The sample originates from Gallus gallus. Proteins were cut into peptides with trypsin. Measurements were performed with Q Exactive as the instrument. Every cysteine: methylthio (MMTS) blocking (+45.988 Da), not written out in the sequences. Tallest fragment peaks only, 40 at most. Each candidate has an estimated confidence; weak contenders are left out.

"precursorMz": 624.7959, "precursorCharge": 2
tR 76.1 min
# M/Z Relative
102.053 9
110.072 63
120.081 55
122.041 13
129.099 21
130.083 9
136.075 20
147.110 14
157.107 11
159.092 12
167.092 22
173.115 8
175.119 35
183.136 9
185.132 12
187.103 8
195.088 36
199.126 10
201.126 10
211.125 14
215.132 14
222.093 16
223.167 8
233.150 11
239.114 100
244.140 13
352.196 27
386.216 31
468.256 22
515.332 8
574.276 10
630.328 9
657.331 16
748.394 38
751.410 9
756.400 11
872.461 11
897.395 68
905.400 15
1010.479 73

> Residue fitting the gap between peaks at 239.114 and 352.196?
The spacing comes out at 113.082. That corresponds to leucine or isoleucine (L/I), residue mass 113.084.

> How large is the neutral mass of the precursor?
A neutral mass of 1247.577 Da follows from (m/z − 1.00728) × 2.

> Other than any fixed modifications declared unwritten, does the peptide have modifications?
Modifications to report: none.

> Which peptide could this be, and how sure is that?
1. THICPELAYR (99%)

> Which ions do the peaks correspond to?
ion	m/z
imm. E	102.053
imm. H	110.072
imm. Y	136.075
y1-H2O	157.107
y1	175.119
b2	239.114
b3	352.196
y9(2+)	574.276
y6	748.394
y7	897.395
y8	1010.479
Likely co-fragmented peptide: SGSLCVGVDPNR, 2+, precursor 625.29. Ions: y3 386.216, y6 657.331, y7 756.400, y8 905.400